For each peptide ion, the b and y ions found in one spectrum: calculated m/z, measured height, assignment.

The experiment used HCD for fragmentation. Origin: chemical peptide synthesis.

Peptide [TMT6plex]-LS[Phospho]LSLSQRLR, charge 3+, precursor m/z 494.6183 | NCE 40
175.119 999 y1
222.656 40 y3++
286.685 80 y4++
288.203 270 y2
330.201 160 y5++
343.254 310 b1
386.743 150 y6++
444.304 40 y3
486.801 270 y8++
510.253 40 b2
659.395 110 y5
710.369 20 b4
772.479 30 y6
859.511 50 y7

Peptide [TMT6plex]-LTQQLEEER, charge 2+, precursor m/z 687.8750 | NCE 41
175.119 999 y1
304.162 759 y2
343.254 470 b1
433.204 300 y3
444.302 330 b2
562.247 100 y4
572.361 480 b3
675.331 120 y5
700.419 729 b4
803.389 100 y6
813.503 230 b5
931.448 90 y7
942.546 220 b6
1032.496 330 y8
1071.588 90 b7

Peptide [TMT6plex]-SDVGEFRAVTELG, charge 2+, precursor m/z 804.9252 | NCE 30
432.229 999 b2
710.867 999 b11++
717.362 666 b5
767.409 333 b12++
892.489 333 y8
1177.621 333 y11

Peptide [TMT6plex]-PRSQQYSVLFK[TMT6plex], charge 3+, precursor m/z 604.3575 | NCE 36
242.166 30 b2++
262.176 30 y2++
285.682 20 b3++
318.718 30 y3++
349.711 70 b4++
376.276 709 y1
413.740 290 b5++
495.272 320 b6++
523.344 999 y2
538.788 889 b7++
557.329 10 y7++
570.356 40 b3
588.322 440 b8++
636.428 789 y3
644.864 300 b9++
698.415 80 b4
718.398 60 b10++
735.497 240 y4
822.529 290 y5
826.473 260 b5
985.592 90 y6
989.537 50 b6
1076.569 160 b7
1175.637 130 b8
1288.721 70 b9
1435.790 20 b10

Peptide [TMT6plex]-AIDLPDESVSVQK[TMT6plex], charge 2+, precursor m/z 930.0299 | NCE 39
301.207 390 b1
376.276 220 y1
414.291 150 b2
504.334 190 y2
529.318 999 b3
603.403 60 y3
642.402 170 b4
690.435 130 y4
789.503 30 y5
854.482 50 b6
876.535 40 y6
983.525 30 b7
1005.578 40 y7
1070.557 20 b8
1120.605 10 y8
1169.625 10 b9
1217.657 70 y9
1256.657 10 b10
1330.742 20 y10